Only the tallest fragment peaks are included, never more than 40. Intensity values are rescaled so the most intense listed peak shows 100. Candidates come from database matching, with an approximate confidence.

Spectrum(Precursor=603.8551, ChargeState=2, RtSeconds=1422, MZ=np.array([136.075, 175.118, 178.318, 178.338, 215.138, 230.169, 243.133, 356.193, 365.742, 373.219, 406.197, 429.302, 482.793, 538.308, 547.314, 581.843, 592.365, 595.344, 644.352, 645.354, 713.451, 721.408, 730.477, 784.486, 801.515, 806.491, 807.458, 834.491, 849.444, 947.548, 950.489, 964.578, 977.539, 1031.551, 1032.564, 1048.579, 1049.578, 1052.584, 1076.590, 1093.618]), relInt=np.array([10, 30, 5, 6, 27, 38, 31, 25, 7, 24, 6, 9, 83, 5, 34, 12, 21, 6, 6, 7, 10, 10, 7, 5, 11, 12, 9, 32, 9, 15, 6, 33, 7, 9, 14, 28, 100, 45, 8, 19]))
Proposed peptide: IEYAK(tmt)PTR, 99%
Modified residues: a TMT 6/10/11-plex tag on K5
Chemical formula: C52[13C]4H92N13[15N]O15
Monoisotopic mass: 1205.6971 Da
Backbone bonds with an ion: 6 of 7
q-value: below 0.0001
Protein: Heterogeneous nuclear ribonucleoprotein L (HNRNPL, P14866)
Protein positions: 265-272
Organism: Homo sapiens
Precursor neutral mass: 1205.696 Da
Assigned peaks:
136.075	immonium Y
175.118	y1
215.138	a2
230.169	intact tag
243.133	b2
356.193	y3-NH3
365.742	y4++
373.219	y3
406.197	b3
429.302	internal AK(tmt)
482.793	y6++
538.308	y7-H2O++
547.314	y7++
592.365	internal YAK(tmt)
595.344	precursor-NH3++
713.451	y4-NH3
721.408	internal EYAK(tmt)
730.477	y4
784.486	y5-NH3
801.515	y5
806.491	a5
834.491	b5
947.548	y6-NH3
964.578	y6
1076.590	y7-NH3
1093.618	y7

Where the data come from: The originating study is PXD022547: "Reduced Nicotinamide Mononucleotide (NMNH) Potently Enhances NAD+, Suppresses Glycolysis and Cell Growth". Material from Homo sapiens was analysed. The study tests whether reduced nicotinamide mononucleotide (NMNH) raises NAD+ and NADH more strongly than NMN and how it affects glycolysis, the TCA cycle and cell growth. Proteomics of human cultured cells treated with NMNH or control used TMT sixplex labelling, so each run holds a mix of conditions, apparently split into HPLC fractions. Sample conditions: material: cultured cells. Digest: trypsin. Run on Orbitrap Fusion Lumos, fragmented with HCD.